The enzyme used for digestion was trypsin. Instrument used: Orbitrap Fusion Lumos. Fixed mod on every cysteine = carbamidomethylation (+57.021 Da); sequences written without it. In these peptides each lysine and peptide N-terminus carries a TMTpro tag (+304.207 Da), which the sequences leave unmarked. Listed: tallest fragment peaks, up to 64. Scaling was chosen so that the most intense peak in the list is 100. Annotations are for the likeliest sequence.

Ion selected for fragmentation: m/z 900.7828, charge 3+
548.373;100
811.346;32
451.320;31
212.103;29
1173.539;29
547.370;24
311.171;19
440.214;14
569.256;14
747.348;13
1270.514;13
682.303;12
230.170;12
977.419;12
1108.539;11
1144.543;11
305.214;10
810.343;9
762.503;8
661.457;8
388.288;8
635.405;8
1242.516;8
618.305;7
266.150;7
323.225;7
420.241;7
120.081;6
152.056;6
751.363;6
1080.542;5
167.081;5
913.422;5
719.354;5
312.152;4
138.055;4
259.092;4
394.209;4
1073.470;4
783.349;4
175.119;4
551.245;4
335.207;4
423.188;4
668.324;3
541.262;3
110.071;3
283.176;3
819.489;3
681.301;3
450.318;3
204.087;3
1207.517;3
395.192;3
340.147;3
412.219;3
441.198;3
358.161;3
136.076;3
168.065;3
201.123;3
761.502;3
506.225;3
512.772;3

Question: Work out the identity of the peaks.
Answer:
451.320,y1 +K
548.373,y2 +P
661.457,y3 +L
762.503,y4 +T
420.241,b1 +D
682.303,b3 +M[Oxidation]D
811.346,b4 +E
618.305,b3-CH4SO
747.348,b4-CH4SO
977.419,b6-H3PO4
1173.539,b8-H3PO4
1207.517,b8-CH4SO
783.349,a4
311.171,internal VPN
358.161,internal VEE
440.214,internal PNVE
569.256,internal PNVEE
668.324,internal PNVEEV
305.214,intact tag

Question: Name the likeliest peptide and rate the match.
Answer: DM[Oxidation]DEPS[Phospho]PVPNVEEVTLPK (very high, 99%)

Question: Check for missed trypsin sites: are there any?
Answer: No missed sites.